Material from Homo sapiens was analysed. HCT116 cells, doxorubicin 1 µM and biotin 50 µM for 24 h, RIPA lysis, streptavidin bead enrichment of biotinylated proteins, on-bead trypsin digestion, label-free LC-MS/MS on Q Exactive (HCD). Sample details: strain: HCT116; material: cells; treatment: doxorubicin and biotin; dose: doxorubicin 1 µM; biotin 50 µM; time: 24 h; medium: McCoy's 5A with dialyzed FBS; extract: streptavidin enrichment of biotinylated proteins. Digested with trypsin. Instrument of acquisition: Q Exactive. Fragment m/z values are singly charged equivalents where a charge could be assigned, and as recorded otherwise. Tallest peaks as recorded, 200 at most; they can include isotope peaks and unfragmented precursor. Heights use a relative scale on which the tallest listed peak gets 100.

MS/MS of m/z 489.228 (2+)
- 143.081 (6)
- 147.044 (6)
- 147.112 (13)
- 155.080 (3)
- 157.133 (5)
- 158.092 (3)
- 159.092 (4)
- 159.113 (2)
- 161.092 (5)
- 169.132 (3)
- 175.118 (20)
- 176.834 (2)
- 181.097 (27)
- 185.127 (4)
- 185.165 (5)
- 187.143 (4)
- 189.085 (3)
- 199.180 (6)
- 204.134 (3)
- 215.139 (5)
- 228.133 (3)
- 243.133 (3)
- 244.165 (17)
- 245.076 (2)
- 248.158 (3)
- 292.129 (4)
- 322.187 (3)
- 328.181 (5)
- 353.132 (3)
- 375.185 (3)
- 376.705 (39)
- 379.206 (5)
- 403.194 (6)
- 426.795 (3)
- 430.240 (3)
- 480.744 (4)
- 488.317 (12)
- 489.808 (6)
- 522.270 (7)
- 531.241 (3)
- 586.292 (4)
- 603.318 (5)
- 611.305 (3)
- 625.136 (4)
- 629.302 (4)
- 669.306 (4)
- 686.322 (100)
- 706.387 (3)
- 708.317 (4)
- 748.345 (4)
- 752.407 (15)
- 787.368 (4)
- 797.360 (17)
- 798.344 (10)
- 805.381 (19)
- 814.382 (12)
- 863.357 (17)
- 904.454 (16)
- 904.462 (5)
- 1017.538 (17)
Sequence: YQGSYGFR
Certainty: confident, 99%
Runners-up: none in contention
Modified residues: none | Elemental formula: C45H60N12O13 | Matched intensity: 32% | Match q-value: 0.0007 | Protein match: Cellular tumor antigen p53 (TP53, P04637) | Position in protein: 103-110 | Precursor neutral mass: 976.441 Da | Order taken from the database: S4-Y5
Peak assignments: [(158.09, "y1-NH3+"), (175.12, "y1+"), (292.13, "b2+"), (322.19, "y2+"), (379.21, "y3+"), (629.30, "y5+"), (686.32, "y6+"), (797.36, "y7-NH3+"), (814.38, "y7+")]